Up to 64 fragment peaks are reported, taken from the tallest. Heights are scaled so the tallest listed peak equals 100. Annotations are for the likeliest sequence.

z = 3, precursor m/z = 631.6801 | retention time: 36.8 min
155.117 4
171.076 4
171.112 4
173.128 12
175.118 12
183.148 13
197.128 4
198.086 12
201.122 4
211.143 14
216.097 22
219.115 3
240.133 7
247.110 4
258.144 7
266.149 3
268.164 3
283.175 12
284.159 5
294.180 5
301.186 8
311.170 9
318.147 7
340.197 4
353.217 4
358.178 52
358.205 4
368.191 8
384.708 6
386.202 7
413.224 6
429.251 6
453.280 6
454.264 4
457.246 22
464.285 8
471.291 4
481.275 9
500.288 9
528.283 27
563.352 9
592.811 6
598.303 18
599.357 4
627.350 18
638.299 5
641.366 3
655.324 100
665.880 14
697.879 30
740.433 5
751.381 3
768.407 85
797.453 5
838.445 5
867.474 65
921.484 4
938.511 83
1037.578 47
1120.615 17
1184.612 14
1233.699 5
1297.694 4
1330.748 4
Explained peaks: y(1) +R 175.12, y(3) +TH 413.22, y(5) +GQ 598.30, y(6) +G 655.32, y(7) +I 768.41, y(7)^2+ 384.71, y(8) +V 867.47, y(9) +A 938.51, y(10) +V 1037.58, y(11) +M(+15.99) 1184.61, y(11)^2+ 592.81, y(12) +L 1297.69, y(13)^2+ +P 697.88, b(3) +AGS 216.10, b(5) +LG 386.20, y(6)-17 638.30, y(7)-17 751.38, y(9)-17 921.48, y(11)-64 1120.62, y(12)-64 1233.70, y(13)-64 1330.75, y(13)-64^2+ 665.88, b(3)-18 198.09, b(4)-18 311.17, b(5)-18 368.19, b(6)-18 481.28, b(9)-18 838.45, a(5) 358.21, internal LG 171.11, internal SL-28 173.13, internal LP-28 183.15, internal SL 201.12, internal LP 211.14, internal M(+15.99)V-28 219.12, internal GSL-18 240.13, internal M(+15.99)V 247.11, internal GSL 258.14, internal GLP 268.16, internal M(+15.99)VA 318.15, internal PLM(+15.99) 358.18, internal PLM(+15.99)V 457.25, internal PLM(+15.99)VA 528.28, internal PLM(+15.99)VAV 627.35
Assignment: AGSLGLPLM(+15.99)VAVIGGQTHR
Confidence: firm, 99%
PTMs: oxidation on M9; Monoisotopic mass: 1892.0302 Da; Matched intensity: 87%; Backbone bonds with an ion: 13 of 18; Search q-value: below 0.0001; From protein: Luciferase family protein (Fjoh_3319, A5FEN1); Protein positions: 187-205; Taxon: Flavobacterium johnsoniae; Measured neutral mass: 1892.018 Da; Stretches of unproven order: A1-S3, L4-G5, G15-Q16, T17-H18

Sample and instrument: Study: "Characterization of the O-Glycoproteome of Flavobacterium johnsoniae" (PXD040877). The sample material stems from Flavobacterium johnsoniae UW101. Sample details: strain: UW101; material: soluble fraction; extract: SDS-PAGE gel bands, trypsin digest. Proteins were subjected to digestion with trypsin. Instrument: Orbitrap Fusion Lumos.